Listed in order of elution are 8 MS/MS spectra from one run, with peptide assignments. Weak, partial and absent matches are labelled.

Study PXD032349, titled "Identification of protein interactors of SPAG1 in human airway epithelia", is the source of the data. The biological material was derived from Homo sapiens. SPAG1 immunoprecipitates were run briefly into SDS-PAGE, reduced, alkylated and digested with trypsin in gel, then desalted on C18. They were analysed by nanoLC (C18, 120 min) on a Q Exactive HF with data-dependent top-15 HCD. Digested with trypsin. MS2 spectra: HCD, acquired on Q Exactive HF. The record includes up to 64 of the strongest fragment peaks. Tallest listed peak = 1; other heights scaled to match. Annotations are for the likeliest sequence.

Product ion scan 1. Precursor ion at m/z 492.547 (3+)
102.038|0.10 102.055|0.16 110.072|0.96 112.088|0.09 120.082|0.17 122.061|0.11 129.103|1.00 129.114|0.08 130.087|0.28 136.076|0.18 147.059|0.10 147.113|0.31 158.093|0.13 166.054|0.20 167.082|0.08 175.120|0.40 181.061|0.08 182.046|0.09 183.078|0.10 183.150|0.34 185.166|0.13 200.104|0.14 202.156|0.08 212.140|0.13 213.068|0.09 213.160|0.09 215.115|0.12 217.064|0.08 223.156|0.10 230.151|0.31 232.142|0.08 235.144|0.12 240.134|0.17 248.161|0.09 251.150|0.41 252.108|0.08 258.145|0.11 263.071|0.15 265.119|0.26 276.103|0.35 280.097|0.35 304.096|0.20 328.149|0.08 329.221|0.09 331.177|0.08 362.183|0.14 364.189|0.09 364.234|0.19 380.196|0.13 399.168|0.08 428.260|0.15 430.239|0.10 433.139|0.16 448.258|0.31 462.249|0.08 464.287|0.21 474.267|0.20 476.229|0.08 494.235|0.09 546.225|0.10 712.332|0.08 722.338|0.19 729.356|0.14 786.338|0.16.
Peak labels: 147.113 = y1, 304.096 = b2, 433.139 = b3, 546.225 = b4, 399.168 = b6(2+), 129.103 = y1-H2O, 130.087 = y1-NH3, 258.145 = y2-NH3, 729.356 = y6-CH4SO, 147.059 = a1, 276.103 = a2, 362.183 = int(ELH-H2O), 380.196 = int(ELH), 494.235 = int(ELHN), 102.055 = imm. E, 110.072 = imm. H
Peptide call: [Carbamyl]-MEELHNQEM[Oxidation]QK
How sure: 0.55

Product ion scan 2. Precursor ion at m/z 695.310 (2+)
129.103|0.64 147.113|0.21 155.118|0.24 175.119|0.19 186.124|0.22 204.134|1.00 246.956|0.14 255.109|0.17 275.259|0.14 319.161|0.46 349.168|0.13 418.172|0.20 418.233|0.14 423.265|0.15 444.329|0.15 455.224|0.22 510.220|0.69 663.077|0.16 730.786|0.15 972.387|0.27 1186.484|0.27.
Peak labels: 147.113 = y1, 204.134 = y2, 319.161 = y3, 418.233 = y4, 155.118 = b1, 455.224 = b5, 972.387 = b10, 1186.484 = b12, 129.103 = y1-H2O, 186.124 = y2-H2O
Peptide call: [Delta:H(2)C(2)]-KGAGDGSDEEVDGK
How sure: 0.30

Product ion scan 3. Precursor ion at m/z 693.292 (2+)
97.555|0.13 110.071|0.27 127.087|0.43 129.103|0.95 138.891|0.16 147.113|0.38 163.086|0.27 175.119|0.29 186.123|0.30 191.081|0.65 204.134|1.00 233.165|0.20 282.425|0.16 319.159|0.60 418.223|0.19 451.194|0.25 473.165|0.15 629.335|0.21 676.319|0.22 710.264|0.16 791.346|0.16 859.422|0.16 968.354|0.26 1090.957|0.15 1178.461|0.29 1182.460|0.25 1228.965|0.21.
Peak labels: 147.113 = y1, 204.134 = y2, 319.159 = y3, 418.223 = y4, 676.319 = y6, 791.346 = y7, 186.123 = b2, 451.194 = b5, 710.264 = b8, 968.354 = b10, 1182.460 = b12, 129.103 = y1-H2O
Peptide call: KGAGDGSDEEVDGK plus a sodium ion in place of a proton (+21.982 Da), site not determined
How sure: 0.90
From protein: Myosin-9 (MYH9, P35579)

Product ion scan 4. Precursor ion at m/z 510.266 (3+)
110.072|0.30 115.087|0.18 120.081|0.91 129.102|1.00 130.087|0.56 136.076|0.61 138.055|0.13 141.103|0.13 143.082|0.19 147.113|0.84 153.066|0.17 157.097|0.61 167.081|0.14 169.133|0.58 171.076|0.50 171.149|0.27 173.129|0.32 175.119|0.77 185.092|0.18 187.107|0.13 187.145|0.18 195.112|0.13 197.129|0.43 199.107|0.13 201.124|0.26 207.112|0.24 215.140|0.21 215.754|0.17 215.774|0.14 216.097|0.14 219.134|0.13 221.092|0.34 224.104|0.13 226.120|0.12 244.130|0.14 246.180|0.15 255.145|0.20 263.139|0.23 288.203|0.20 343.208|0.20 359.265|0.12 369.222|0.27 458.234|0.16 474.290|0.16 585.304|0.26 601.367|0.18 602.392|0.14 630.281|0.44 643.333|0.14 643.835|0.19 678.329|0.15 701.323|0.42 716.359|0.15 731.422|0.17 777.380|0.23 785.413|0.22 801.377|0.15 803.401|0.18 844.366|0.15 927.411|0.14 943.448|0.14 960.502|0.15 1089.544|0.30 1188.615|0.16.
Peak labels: 147.113 = y1, 246.180 = y2, 359.265 = y3, 474.290 = y4, 602.392 = y5, 731.422 = y6, 960.502 = y8, 1089.544 = y9, 1188.615 = y10, 643.333 = y11(2+), 458.234 = y12(3+), 157.097 = b2, 244.130 = b3, 927.411 = b9, 130.087 = y1-NH3, 678.329 = y12-NH3(2+), 226.120 = b3-H2O, 129.102 = a2, 643.835 = y11(2+) 13C
Peptide call: VGSPVEDNEKDLVK
How sure: 0.99
Calculated mass: 1527.7781 Da; From protein: 26S proteasome non-ATPase regulatory subunit 4 (PSMD4, P55036); Peptide ends: one end was not made by the enzyme

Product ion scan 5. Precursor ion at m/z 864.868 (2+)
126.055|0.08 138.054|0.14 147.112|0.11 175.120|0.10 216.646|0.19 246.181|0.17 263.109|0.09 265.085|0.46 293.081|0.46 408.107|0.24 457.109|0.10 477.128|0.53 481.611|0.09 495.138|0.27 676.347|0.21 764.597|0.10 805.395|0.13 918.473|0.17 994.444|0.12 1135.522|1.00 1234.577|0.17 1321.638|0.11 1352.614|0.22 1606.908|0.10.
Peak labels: 147.112 = y1, 246.181 = y2, 676.347 = y6, 805.395 = y7, 918.473 = y8, 1135.522 = y10, 1234.577 = y11, 1321.638 = y12, 293.081 = b2, 408.107 = b3, 495.138 = b4, 477.128 = b4-H2O, 265.085 = a2
Peptide call: M[Dioxidation]EDSVGC[Carbamidomethyl]LETAEEVK
How sure: 0.90
Calculated mass: 1727.7230 Da; From protein: Myosin-9 (MYH9, P35579)

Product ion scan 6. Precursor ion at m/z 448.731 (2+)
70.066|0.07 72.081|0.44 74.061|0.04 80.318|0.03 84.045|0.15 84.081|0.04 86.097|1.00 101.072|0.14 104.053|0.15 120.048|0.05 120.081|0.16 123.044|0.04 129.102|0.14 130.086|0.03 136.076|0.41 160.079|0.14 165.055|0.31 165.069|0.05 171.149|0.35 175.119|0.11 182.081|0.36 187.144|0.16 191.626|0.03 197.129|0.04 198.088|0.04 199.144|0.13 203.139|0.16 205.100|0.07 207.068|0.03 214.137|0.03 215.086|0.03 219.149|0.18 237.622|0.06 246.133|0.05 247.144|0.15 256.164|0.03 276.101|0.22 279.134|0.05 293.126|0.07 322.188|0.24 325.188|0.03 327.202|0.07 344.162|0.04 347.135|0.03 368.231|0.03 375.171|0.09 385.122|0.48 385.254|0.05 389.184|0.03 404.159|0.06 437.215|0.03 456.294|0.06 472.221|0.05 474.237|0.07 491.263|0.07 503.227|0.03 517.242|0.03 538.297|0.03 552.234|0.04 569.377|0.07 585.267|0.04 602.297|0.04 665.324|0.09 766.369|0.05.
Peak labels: 182.081 = y1, 199.144 = b2, 256.164 = b3, 327.202 = b4, 474.237 = b5, 602.297 = b6, 538.297 = b6-CH4SO, 585.267 = b6-NH3, 171.149 = a2, 276.101 = int(M[Oxidation]Q), 347.135 = int(AM[Oxidation]Q), 375.171 = int(VGAM[Oxidation]), 389.184 = int(M[Oxidation]QL), 404.159 = int(GAM[Oxidation]Q), 72.081 = imm. V, 84.045 = imm. Q-NH3, 86.097 = imm. L/I, 101.072 = imm. Q, 104.053 = imm. M, 136.076 = imm. Y
Peptide call: VVGAM[Oxidation]QLY
How sure: 0.85
Calculated mass: 895.4473 Da; Peptide ends: one end was not made by the enzyme

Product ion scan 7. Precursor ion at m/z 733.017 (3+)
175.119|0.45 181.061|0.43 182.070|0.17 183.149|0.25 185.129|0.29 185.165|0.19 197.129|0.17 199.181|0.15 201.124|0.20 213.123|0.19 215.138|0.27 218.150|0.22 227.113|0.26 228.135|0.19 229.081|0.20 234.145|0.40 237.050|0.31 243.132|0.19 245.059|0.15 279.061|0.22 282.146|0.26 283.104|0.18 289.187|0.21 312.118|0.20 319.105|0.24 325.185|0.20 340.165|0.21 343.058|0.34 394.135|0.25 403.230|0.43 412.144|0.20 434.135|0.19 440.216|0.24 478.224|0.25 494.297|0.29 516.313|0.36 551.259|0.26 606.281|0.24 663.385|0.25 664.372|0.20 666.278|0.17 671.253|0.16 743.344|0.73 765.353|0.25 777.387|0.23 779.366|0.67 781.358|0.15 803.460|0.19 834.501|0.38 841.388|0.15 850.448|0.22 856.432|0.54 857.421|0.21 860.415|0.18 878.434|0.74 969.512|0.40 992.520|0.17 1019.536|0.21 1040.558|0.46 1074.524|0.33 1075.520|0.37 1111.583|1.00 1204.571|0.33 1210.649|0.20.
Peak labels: 175.119 = y1, 478.224 = y4, 606.281 = y5, 743.344 = y6, 856.432 = y7, 969.512 = y8, 1040.558 = y9, 1111.583 = y10, 1210.649 = y11, 777.387 = y14(2+), 319.105 = b2, 434.135 = b3, 860.415 = b15(2+), 325.185 = int(PLN), 440.216 = int(DPLN)
Peptide call: [Carbamidomethyl]-NM[Oxidation]DPLNDNVAALLHQSTDR
How sure: 0.80
Runners-up: NM[Oxidation]D[Carbamidomethyl]PLNDNVAALLHQSTDR (confidence 0.10)
From protein: Myosin-14 (MYH14, Q7Z406)

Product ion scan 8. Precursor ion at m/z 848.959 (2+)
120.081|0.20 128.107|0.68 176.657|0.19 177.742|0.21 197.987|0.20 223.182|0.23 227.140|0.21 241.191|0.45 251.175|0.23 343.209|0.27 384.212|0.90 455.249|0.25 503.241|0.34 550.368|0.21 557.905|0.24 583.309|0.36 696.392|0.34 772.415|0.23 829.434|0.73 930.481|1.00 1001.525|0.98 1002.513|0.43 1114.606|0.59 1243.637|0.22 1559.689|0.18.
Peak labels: 343.209 = y3, 503.241 = y4, 772.415 = y7, 829.434 = y8, 930.481 = y9, 1001.525 = y10, 1114.606 = y11, 384.212 = b3, 455.249 = b4, 583.309 = b5, 696.392 = b6, 251.175 = b2-H2O, 128.107 = a1, 241.191 = a2
Peptide call: [Acetyl]-LLDAQLATGGLVC[Carbamidomethyl]PAR
How sure: 0.90
Calculated mass: 1695.8978 Da; From protein: Epiplakin (EPPK1, P58107)